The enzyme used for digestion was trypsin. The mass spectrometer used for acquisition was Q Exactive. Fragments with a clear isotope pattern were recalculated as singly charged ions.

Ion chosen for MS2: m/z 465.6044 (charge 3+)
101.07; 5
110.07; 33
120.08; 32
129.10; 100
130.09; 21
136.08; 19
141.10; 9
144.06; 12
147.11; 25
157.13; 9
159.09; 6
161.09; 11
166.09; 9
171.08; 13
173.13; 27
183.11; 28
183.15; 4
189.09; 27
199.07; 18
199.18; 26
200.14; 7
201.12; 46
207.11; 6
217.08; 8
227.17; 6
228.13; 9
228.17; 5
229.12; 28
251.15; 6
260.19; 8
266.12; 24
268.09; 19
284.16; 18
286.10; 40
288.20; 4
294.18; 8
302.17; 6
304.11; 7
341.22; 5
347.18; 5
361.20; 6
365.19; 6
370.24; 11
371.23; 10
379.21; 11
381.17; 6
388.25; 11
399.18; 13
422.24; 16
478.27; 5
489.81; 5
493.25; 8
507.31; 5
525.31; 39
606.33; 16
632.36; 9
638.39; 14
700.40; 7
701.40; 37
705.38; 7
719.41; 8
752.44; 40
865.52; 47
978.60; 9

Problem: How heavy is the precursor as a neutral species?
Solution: 1393.791 Da. Working: subtract the proton mass 1.00728 from the m/z, then multiply by 3.

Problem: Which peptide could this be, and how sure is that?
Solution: IDTSLLNIHQLK [confident]

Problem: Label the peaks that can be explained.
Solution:
* 101.07 = Q immonium
* 110.07 = H immonium
* 129.10 = y1-H2O
* 130.09 = y1-NH3
* 147.11 = y1
* 201.12 = a2
* 229.12 = b2
* 260.19 = y2
* 286.10 = int. DTS-H2O
* 302.17 = a3
* 304.11 = int. DTS
* 341.22 = int. LLN
* 365.19 = int. NIH
* 370.24 = y3-H2O
* 371.23 = y3-NH3
* 379.21 = int. IHQ
* 388.25 = y3
* 399.18 = b4-H2O
* 478.27 = int. LNIH
* 489.81 = y8++
* 493.25 = int. NIHQ
* 525.31 = y4
* 632.36 = y11-H2O++
* 638.39 = y5
* 752.44 = y6
* 865.52 = y7
* 978.60 = y8

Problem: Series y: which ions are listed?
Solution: y1, y2, y3, y4, y5, y6, y7 and y8.

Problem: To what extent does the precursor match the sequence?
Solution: m/z calculated: 465.6049. Resulting error: -1.1 ppm.